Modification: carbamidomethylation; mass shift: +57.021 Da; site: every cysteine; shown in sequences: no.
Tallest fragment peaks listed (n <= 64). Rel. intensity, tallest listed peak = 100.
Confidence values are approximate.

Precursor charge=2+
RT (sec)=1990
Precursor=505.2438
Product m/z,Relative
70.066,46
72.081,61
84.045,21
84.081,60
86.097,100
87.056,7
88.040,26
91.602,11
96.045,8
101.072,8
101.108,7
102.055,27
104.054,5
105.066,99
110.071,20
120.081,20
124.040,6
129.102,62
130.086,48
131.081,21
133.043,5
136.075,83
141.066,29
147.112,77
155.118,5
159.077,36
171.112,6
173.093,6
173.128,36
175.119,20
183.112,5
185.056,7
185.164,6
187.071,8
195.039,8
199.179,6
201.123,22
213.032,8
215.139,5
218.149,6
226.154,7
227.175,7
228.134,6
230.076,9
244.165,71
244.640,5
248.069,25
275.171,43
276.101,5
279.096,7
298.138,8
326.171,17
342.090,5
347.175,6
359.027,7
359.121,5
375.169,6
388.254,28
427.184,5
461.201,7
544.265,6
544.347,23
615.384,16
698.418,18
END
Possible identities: {"SCM[Oxidation]AGVLGAK": "99%"}
PTMs: oxidation on M3
Precursor mass error: -0.2 ppm
Share of listed intensity explained: 50%
Cleavages seen: 8 of 9
Source protein: Fibulin-2 (FBLN2, P98095)
Species: Homo sapiens
Measured neutral mass: 1008.473 Da
Ion assignments: 72.081 imm(V) | 84.081 imm(K-NH3) | 86.097 imm(L/I) | 101.108 imm(K) | 104.054 imm(M) | 129.102 y1-H2O | 130.086 y1-NH3 | 133.043 imm(C(cam)) | 147.112 y1 | 201.123 y2-NH3 | 218.149 y2 | 228.134 int. AGV | 244.165 y5^2 | 248.069 b2 | 275.171 y3 | 276.101 int. M[Oxidation]AG | 375.169 int. M[Oxidation]AGV | 388.254 y4 | 544.347 y6 | 615.384 y7 | 698.418 y8-CH4SO

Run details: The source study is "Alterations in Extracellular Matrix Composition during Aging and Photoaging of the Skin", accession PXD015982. The sample was taken from Homo sapiens. Conditions of this sample: material: skin, inner arm (sun-protected). The digestion used trypsin. Instrument used: LTQ Orbitrap Velos.